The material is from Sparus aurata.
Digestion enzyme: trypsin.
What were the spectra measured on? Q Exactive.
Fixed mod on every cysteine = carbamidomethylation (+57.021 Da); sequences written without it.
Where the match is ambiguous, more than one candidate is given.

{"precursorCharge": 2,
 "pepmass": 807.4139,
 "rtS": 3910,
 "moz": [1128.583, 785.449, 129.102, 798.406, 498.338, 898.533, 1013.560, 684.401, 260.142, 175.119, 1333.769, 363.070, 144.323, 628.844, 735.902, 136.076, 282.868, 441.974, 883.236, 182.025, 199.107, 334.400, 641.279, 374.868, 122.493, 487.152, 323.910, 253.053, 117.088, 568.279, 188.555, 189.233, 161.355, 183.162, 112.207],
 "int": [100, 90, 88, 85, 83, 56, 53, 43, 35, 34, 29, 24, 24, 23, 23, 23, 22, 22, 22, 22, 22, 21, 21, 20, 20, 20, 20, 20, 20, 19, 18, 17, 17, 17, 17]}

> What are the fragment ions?
* 175.119 = y1+
* 498.338 = y4+
* 684.401 = y6+
* 785.449 = y7+
* 898.533 = y8+
* 1013.560 = y9+
* 1128.583 = y10+
* 628.844 = y11++
* 199.107 = a2+
* 798.406 = precursor-H2O++
* 260.142 = internal-MK

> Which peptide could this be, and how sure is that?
{"EPMKDDLTGEPLIR": 0.99}

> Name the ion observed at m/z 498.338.
The ion y4+ accounts for m/z 498.338: the last 4 residues (PLIR), charge 1+.

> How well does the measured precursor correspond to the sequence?
Against the calculated m/z of 807.4138, the error is +0.1 ppm.

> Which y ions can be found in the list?
y1, y4, y6, y7, y8, y9, y10 and y11.